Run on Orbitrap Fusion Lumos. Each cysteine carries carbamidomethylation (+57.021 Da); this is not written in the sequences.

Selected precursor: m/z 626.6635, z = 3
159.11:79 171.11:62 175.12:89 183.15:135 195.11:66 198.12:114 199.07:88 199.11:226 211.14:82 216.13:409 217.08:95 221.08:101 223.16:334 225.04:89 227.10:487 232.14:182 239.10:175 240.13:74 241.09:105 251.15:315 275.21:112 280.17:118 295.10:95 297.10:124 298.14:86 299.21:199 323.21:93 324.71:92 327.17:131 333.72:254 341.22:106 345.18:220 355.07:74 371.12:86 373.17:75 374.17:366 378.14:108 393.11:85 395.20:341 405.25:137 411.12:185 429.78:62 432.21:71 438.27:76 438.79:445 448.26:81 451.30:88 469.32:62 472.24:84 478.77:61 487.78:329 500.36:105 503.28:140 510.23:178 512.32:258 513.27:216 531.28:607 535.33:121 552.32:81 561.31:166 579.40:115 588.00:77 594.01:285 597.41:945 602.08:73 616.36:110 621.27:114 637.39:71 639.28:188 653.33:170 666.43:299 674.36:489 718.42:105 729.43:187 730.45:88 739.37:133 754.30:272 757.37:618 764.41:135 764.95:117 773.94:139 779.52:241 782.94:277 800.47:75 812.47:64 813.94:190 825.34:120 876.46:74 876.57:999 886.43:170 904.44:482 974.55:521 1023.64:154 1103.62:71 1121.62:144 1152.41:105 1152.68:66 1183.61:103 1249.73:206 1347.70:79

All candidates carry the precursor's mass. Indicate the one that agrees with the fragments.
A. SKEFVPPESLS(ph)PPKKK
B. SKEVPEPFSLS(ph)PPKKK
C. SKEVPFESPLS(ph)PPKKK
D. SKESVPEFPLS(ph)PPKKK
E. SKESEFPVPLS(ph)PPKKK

D fits best. For the b and y ions, the match counts are 7 for A, 7 for B, 11 for C, 17 for D and 11 for E.

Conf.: 0.99
Fragment annotation: 183.15 internal PL-CO, 195.11 internal PP, 198.12 b2-H2O+, 199.07 internal ES-H2O, 199.11 b2-NH3+, 211.14 internal PL, 216.13 b2+, 217.08 internal ES, 227.10 internal PE, 275.21 y2+, 299.21 y5++, 323.21 internal PPK, 327.17 b3-H2O+, 333.72 y6-H3PO4++, 345.18 b3+, 374.17 internal PEF, 378.14 internal PLS(ph), 432.21 b4+, 438.79 y8-H3PO4++, 451.30 internal PPKK, 478.77 y8-H2O++, 487.78 y8++, 500.36 y4+, 503.28 a5+, 512.32 y9-H3PO4++, 513.27 b5-H2O+, 531.28 b5+, 561.31 y9++, 594.01 precursor-H3PO4+++, 597.41 y5+, 666.43 y6-H3PO4+, 674.36 y11++, 718.42 y13-H3PO4++, 739.37 b7-H2O+, 757.37 b7+, 764.41 y6+, 779.52 y7-H3PO4+, 782.94 y14-H3PO4++, 876.46 a8+, 876.57 y8-H3PO4+, 886.43 b8-H2O+, 904.44 b8+, 974.55 y8+, 1023.64 y9-H3PO4+, 1121.62 y9+, 1152.68 y10-H3PO4+, 1183.61 b11-H3PO4+, 1249.73 y11-H3PO4+, 1347.70 y11+